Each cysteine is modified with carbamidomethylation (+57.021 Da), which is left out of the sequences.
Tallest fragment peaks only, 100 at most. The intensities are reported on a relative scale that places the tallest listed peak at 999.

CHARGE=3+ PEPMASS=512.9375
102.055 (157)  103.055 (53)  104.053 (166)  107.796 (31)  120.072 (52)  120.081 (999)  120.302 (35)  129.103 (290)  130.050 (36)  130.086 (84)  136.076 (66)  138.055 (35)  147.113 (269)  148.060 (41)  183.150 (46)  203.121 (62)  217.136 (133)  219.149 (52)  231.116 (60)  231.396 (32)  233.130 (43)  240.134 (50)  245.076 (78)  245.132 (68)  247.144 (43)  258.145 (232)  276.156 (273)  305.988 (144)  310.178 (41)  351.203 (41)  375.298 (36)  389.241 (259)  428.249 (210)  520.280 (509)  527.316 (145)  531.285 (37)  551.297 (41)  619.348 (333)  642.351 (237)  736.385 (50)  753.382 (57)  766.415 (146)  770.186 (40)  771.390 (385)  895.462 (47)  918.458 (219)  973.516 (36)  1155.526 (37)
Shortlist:
1. KGLEVDEFVMIEK | firm, 99%
Modified residues: none
Theoretical neutral mass: 1535.7905 Da
Intensity explained: 85%
Source protein: D-alanine--D-alanine ligase (ddl, Q18BS9)
Location: 162-174
Species: Clostridioides difficile
Measured neutral mass: 1535.791 Da
Order taken from the database: K1-E4
Peak identities: 102.055 immonium E | 104.053 immonium M | 120.081 immonium F | 129.103 y1-H2O | 130.086 y1-NH3 | 147.113 y1 | 203.121 internal VM-CO | 217.136 internal MI-CO | 219.149 internal FV-CO | 231.116 internal VM | 245.076 internal DE | 245.132 internal MI | 247.144 internal FV | 258.145 y2-H2O | 276.156 y2 | 310.178 y5^2 | 389.241 y3 | 428.249 b4 | 520.280 y4 | 527.316 b5 | 619.348 y5 | 642.351 b6 | 753.382 b7-H2O | 766.415 y6 | 771.390 b7 | 895.462 y7 | 918.458 b8

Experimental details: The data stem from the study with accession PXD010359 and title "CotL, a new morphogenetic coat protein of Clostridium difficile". The sample is from Clostridioides difficile 630. Protease: trypsin. Acquired on Q Exactive HF with HCD.